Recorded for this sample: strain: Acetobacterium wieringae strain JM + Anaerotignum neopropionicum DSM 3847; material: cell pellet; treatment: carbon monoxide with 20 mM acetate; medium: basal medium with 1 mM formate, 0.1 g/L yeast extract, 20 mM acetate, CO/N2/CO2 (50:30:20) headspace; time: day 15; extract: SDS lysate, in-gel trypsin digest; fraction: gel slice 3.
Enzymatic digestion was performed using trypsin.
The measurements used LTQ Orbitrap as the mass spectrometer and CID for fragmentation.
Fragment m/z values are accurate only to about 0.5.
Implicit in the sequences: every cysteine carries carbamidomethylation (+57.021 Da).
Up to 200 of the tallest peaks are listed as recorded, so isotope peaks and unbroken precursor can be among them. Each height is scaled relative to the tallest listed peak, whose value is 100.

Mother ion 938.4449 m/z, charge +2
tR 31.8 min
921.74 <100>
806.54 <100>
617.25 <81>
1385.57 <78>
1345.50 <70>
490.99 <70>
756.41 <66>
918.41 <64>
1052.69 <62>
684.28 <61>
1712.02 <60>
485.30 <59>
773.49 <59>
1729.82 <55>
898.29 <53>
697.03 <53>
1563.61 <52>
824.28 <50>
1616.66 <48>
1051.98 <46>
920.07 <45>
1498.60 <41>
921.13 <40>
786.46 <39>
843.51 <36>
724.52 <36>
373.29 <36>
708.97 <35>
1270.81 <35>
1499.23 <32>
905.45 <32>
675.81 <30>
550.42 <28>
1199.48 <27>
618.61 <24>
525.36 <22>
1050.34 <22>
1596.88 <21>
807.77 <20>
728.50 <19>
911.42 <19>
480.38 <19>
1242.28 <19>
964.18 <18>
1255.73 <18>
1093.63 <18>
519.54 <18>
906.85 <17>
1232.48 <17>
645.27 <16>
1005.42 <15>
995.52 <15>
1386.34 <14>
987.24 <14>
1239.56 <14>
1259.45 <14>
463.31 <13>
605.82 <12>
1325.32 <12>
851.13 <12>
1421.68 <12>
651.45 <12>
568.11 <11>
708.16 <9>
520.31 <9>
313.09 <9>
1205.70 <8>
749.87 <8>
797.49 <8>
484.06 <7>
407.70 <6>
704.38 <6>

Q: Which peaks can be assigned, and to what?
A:
373.29 → y3
617.25 → y5
704.38 → y6
851.13 → y7
1052.69 → y9
1199.48 → y10
1270.81 → y11
1385.57 → y12
1498.60 → y13
749.87 → y13^2
806.54 → y14^2
490.99 → b4
824.28 → b7
911.42 → b8
1259.45 → b11
1616.66 → b14
1729.82 → b15
484.06 → y4-H2O
797.49 → y14-H2O^2
463.31 → a4

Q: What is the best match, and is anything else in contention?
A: {"TYIIDAM(+15.99)SNM(+15.99)SDEILK": "99%"}

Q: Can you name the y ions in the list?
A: y3, y5, y6, y7, y9, y10, y11, y12, y13 and y14.

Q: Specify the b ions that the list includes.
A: b4, b7, b8, b11, b14 and b15.

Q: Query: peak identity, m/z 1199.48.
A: m/z 1199.48 = y10; the last 10 residues (MSNMSDEILK), charge 1+.